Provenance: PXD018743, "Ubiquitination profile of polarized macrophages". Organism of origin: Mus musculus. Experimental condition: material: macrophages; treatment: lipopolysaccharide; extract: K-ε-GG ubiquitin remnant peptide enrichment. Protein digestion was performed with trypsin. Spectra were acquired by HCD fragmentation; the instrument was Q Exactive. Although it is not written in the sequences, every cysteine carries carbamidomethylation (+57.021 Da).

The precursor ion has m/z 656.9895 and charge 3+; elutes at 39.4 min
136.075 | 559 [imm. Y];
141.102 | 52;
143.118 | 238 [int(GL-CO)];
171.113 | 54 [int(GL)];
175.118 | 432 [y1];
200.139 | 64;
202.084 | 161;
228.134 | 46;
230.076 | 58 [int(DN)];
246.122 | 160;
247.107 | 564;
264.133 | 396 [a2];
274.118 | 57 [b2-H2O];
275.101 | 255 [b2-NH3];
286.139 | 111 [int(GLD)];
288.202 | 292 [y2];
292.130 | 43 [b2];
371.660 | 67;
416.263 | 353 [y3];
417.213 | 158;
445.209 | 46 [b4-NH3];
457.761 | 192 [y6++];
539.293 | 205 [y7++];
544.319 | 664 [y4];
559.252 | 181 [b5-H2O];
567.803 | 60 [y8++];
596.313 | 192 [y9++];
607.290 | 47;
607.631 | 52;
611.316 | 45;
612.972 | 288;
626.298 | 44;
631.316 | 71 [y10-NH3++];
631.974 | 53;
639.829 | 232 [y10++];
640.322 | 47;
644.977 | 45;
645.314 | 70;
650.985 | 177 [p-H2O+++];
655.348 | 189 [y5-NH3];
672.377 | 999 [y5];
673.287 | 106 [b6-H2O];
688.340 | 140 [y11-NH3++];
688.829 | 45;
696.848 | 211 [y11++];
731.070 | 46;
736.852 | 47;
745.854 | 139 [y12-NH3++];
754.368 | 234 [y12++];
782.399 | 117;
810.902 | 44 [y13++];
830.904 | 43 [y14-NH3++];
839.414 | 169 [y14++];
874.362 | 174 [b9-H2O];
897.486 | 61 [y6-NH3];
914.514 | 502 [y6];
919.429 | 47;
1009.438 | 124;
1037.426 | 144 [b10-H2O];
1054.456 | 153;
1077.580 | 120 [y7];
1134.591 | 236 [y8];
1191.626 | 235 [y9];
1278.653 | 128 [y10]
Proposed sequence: QYGLDNSGGYK(gg)QQQLR - firm, 99%
Modifications: a diglycine remnant of ubiquitin on K11 | Theoretical neutral mass: 1967.9450 Da | Explained intensity: 77% | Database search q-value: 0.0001 | Species: Mus musculus | Order not fixed by the main ion series: Q1-Y2